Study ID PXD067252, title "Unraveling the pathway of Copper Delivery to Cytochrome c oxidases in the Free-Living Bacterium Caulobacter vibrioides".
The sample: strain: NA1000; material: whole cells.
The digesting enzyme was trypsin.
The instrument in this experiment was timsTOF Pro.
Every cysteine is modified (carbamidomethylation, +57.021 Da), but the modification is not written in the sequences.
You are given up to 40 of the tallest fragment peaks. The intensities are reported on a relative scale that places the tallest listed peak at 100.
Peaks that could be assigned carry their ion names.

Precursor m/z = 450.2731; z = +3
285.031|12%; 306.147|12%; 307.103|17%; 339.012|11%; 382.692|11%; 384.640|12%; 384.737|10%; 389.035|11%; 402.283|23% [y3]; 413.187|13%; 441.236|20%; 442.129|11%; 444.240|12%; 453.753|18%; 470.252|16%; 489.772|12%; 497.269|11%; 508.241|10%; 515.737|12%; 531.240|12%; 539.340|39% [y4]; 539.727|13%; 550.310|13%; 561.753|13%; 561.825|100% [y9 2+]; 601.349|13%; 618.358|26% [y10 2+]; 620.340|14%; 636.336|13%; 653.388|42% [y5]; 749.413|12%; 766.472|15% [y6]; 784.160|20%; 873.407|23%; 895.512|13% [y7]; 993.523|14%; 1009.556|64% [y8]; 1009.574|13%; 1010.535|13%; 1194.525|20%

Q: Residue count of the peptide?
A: It contains 11 residues.

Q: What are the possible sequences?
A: LLINELNHRVK, very high, 99%

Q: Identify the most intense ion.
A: m/z 561.825 is assigned as y9 2+, that is, the last 9 residues (INELNHRVK), charge 2+.